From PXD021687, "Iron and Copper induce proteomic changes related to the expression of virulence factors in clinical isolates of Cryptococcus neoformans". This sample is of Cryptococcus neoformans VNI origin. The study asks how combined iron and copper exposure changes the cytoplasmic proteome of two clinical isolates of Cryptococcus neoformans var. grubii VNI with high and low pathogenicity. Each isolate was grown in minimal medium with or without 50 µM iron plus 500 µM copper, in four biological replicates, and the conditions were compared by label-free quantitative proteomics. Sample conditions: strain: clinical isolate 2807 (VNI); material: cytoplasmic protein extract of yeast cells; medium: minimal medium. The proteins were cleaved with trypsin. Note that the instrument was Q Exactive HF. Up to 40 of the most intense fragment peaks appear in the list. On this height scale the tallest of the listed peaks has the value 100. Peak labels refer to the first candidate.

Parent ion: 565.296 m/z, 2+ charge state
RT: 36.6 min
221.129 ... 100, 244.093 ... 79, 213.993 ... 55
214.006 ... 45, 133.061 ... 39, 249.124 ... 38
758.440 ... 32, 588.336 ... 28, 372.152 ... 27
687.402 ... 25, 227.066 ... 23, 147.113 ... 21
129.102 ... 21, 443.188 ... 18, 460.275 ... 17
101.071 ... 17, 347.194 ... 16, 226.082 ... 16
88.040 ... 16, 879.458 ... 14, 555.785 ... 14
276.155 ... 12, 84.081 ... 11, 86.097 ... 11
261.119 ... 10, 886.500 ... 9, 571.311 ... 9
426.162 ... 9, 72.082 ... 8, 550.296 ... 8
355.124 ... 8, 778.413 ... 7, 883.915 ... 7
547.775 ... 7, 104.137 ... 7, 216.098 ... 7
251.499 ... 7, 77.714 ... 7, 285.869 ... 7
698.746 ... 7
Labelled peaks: y1 +K at 147.113, y2 +E at 276.155, y3 +A at 347.194, y4 +L at 460.275, y5 +Q at 588.336, y6 +V at 687.402, y7 +A at 758.440, y8 +Q at 886.500, b2 +DQ at 244.093, b3 +Q at 372.152, b4 +A at 443.188, y1-H2O at 129.102, y5-NH3 at 571.311, b2-H2O at 226.082, b2-NH3 at 227.066, b3-NH3 at 355.124, b4-NH3 at 426.162, a1 at 88.040, a2 at 216.098, V immonium at 72.082, K-NH3 immonium at 84.081, L/I immonium at 86.097, Q immonium at 101.071
Ranked matches: {"DQQAVQLAEK": "high"}
Modifications: none
Chemical formula: C47H80N14O18
Theoretical neutral mass: 1128.5775 Da
Backbone bonds with an ion: 8 of 9
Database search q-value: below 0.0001
Source protein: ATP synthase subunit d, mitochondrial (CNAG_07487, J9VLM0)
Residues: 64-73
Organism: Cryptococcus neoformans
Measured neutral mass: 1128.577 Da
Residues the ladder does not order: D1-Q2